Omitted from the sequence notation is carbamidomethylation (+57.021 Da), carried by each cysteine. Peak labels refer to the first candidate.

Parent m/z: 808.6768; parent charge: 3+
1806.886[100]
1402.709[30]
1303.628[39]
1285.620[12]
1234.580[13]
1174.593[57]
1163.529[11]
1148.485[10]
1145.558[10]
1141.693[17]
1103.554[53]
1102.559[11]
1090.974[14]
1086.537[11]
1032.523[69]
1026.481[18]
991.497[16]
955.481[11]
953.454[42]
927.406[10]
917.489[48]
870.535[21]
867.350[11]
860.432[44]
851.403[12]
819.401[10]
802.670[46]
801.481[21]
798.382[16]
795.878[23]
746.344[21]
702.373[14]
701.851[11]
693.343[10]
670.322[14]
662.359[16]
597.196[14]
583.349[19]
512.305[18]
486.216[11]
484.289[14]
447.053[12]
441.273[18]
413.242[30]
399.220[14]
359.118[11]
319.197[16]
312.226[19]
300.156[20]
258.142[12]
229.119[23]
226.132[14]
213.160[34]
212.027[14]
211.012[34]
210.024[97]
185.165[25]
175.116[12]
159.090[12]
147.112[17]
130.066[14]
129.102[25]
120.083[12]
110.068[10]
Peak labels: y1 +K = 147.112; y5 = 670.322; y8 +CKK = 1086.537; y11^2 +FEE = 746.344; y12^2 +V = 795.878; y14^2 +WE = 953.454; y16^2 +DC = 1090.974; y17^2 +D = 1148.485; b3 +QDD = 359.118; y1-H2O = 129.102; y2-H2O = 258.142; y2-NH3^2 = 130.066; y13-H2O^2 = 851.403; precursor-H2O^3 = 802.670; F immonium = 120.083; W immonium = 159.090
Sequence: QDDCWEVFEECKKEQHEK
Est. probability: 99%
Mods: only the fixed ones | Elemental formula: C102H150N28O37S2 | Precursor mass error: -3.0 ppm | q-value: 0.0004 | Measured neutral mass: 2423.009 Da | Order not shown by the fragments: W5-E6, F8-E10, C11-K13, E14-E17

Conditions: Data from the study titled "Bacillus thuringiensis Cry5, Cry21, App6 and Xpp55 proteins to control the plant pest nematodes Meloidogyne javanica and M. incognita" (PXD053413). This one is from Bacillus thuringiensis. The study tested the toxicity of Bacillus thuringiensis crystal proteins (Cry5, Cry21, App6, Xpp55) against the root-knot nematodes Meloidogyne javanica and M. incognita, in vitro and in planta with wild Bt strains. A single proteomic run was acquired, probably to identify the crystal proteins of a Bt strain. The protease here was trypsin. The instrument was TripleTOF 6600.